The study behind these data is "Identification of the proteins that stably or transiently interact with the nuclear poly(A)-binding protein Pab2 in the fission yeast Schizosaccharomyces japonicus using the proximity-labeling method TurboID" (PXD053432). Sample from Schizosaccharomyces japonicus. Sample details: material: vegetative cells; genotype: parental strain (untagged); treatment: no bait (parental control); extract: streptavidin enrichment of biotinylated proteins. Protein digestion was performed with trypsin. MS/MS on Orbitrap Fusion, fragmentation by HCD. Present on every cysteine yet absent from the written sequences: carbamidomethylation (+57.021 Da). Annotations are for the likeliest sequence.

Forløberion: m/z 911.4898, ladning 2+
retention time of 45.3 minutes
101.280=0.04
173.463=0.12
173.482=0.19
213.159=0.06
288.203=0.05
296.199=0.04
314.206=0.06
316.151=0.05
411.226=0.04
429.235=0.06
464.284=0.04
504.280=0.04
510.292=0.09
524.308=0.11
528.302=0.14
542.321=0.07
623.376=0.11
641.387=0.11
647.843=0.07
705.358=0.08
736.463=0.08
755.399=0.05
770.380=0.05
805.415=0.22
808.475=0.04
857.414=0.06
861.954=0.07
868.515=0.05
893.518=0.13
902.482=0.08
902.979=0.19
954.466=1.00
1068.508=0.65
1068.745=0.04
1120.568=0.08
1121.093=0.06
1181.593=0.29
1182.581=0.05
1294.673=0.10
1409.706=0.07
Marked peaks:
mz,ion
288.203,y2 +LR
504.280,y4 +SE
770.380,y6 +HE
857.414,y7 +S
954.466,y8 +P
1068.508,y9 +N
1181.593,y10 +L
1294.673,y11 +L
647.843,y11^2
1409.706,y12 +D
705.358,y12^2
805.415,y14^2 +TV
861.954,y15^2 +L
213.159,b2 +VL
314.206,b3 +T
528.302,b5 +VD
641.387,b6 +L
868.515,b8 +LN
296.199,b3-H2O
510.292,b5-H2O
623.376,b6-H2O
736.463,b7-H2O
902.482,parent-H2O^2
902.979,parent-NH3^2
316.151,TVD internal
429.235,LTVD internal
Matches: {"VLTVDLLNPSHESELR": 0.99}
Mods: none
Elemental formula: C79H132N22O27
Matched intensity: 78%
Protein: 40S ribosomal protein S27 (rps27a, B6K274)
Species: Schizosaccharomyces japonicus
Residues whose order the peaks leave open: H11-E12, S13-E14, L15-R16